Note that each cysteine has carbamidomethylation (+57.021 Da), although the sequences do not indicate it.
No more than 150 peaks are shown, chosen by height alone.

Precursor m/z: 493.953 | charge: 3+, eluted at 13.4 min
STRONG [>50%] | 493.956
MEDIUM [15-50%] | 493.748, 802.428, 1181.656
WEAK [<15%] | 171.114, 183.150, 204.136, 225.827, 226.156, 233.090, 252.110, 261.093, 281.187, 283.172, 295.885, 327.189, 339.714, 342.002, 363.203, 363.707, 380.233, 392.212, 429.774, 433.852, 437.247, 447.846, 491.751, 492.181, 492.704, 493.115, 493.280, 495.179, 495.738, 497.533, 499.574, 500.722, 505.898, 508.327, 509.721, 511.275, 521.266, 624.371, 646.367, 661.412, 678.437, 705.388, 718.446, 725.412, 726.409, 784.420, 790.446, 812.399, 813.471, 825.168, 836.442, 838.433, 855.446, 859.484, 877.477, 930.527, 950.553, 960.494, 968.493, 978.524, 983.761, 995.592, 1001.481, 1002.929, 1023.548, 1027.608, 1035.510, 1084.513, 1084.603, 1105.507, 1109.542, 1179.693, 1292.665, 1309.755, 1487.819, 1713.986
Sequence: GIKPGPKPIAESTGK
Estimated probability: 99%
PTMs: none
Calculated monoisotopic mass: 1478.8457 Da
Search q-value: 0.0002
Neutral mass: 1478.837 Da
Interpreted peaks: 171.114 is b2, 204.136 is y2, 226.156 is int. KP, 339.714 is b7++, 380.233 is int. KPGP, 392.212 is y4, 493.956 is parent+++, 521.266 is y5, 646.367 is y13-H2O++, 661.412 is b7-NH3, 678.437 is b7, 705.388 is y7, 784.420 is y8-H2O, 802.428 is y8, 930.527 is y9, 1027.608 is y10, 1084.603 is y11, 1181.656 is y12, 1309.755 is y13

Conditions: In terms of species, the sample is from Klebsiella pneumoniae subsp. pneumoniae KP5-1. The digest was prepared with trypsin. What were the spectra measured on? TripleTOF 5600.